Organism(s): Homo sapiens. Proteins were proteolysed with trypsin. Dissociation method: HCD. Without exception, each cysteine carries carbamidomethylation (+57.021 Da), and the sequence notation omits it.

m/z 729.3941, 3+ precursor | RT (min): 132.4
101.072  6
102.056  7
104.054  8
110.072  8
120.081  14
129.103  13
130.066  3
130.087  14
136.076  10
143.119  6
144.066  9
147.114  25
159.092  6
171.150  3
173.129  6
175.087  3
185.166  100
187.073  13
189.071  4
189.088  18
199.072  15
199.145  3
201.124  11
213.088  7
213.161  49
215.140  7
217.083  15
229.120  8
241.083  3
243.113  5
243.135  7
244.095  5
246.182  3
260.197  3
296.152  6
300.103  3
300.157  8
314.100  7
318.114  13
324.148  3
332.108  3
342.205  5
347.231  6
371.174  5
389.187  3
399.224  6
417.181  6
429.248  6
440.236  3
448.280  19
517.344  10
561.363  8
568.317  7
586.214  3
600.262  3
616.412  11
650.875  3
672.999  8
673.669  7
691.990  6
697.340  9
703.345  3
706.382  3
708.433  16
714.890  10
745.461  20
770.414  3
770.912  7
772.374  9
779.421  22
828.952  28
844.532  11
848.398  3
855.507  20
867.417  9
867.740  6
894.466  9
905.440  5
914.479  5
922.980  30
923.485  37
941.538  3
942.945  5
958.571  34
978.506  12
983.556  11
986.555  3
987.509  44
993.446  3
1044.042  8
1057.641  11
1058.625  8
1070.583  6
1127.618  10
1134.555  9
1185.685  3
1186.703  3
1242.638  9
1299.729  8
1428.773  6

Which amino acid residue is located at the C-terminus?
Lysine, symbol K.

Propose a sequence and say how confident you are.
VLEGMVEENQVNVEVTRIK (confident, 99%)

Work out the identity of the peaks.
185.166: a2, 213.161: b2, 987.509: y17++, 923.485: y16++ M+1, 958.571: y8, 922.980: y16++, 828.952: y14++, 147.114: y1, 779.421: y13++, 745.461: y6, 130.087: y1-NH3, 318.114: internal EGM, 129.103: y1-H2O, 187.073: internal EG, 978.506: y17-H2O++, 1057.641: y9, 844.532: y7, 616.412: y5, 201.124: internal VT, 517.344: y4, 714.890: y12++, 894.466: y15++, 1044.042: y18++, 1299.729: y11, 104.054: M immonium, 229.120: internal VE, 300.157: internal LEG, 102.056: E immonium, 215.140: internal LE-CO, 243.135: internal LE, 770.912: y13-NH3++, 173.129: internal VT-CO, 417.181: internal EGMV, 1428.773: y12, 101.072: Q immonium, 399.224: b4, 342.205: b3, 914.479: y16-NH3++, 244.095: internal EN, 189.071: internal GM, 300.103: internal EGM-H2O, 941.538: y8-NH3, 770.414: y13-H2O++, 706.382: y12-NH3++, 1185.685: y10, 260.197: y2

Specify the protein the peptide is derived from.
Desmoglein-2 (DSG2, Q14126), residues 276 to 294.